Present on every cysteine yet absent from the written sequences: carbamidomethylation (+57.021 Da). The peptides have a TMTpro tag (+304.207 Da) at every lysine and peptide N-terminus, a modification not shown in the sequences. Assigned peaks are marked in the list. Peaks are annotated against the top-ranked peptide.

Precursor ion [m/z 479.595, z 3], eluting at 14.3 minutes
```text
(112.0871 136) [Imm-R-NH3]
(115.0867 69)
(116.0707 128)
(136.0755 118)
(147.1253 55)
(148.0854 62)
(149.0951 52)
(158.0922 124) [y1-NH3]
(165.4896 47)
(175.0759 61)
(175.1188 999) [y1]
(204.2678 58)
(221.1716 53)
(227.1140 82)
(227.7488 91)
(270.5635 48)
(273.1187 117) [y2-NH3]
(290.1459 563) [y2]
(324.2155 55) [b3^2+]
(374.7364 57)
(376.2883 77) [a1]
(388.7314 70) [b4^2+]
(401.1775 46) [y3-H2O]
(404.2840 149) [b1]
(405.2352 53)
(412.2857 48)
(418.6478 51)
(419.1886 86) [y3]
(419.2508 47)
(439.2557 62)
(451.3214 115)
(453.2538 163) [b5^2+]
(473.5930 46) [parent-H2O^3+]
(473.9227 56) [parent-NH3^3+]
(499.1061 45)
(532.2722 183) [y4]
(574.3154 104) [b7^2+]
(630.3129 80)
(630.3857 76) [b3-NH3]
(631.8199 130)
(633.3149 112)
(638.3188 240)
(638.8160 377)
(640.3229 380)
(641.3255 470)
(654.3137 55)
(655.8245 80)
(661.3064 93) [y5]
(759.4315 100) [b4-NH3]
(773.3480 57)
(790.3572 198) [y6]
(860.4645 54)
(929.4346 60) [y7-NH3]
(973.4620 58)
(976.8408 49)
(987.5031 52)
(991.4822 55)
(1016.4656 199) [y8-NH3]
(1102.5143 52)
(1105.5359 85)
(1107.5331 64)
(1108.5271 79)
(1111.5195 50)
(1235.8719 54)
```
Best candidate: VSREELEDR
Estimated confidence: confident
Intensity explained: 48%; Bond coverage: 7 of 8; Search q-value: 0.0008; Species: Homo sapiens; Order not shown by the fragments: S2-R3

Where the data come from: Origin (species): Homo sapiens. Sample details: material: cells. Digestion: trypsin. The technique used to fragment the peptides was HCD.